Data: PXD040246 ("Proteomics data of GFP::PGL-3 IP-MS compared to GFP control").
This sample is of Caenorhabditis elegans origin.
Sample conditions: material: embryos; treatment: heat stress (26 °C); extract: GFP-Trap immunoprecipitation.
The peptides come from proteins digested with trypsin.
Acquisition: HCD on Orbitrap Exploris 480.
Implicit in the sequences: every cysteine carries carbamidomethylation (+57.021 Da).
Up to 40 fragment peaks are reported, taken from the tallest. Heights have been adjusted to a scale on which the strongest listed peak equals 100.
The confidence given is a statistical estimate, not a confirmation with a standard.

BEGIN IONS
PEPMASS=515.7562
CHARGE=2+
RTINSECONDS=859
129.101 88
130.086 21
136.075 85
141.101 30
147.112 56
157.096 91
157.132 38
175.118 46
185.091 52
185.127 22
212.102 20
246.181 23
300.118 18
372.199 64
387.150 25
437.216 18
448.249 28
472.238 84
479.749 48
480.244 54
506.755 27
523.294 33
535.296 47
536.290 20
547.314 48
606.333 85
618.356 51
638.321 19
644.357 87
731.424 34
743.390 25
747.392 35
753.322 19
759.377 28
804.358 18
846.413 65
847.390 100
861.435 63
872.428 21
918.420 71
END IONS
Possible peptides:
#1 SPSDPTAEVK: near certain
PTMs: none | Calculated monoisotopic mass: 1029.4979 Da | Error: -0.0 ppm | Backbone bonds with an ion: 7 of 9 | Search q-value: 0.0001 | Protein match: Choline kinase B2 (ckb-2, P46559) | Protein's organism: Caenorhabditis elegans | Measured neutral mass: 1029.498 Da | Order taken from the database: T6-E8
Fragment assignments:
mz,ion
147.112,y1
246.181,y2
547.314,y5
644.357,y6
759.377,y7
846.413,y8
472.238,y9^2+
185.091,b2
387.150,b4
129.101,y1-H2O
130.086,y1-NH3
157.096,a2
506.755,precursor-H2O^2+
300.118,int. PSD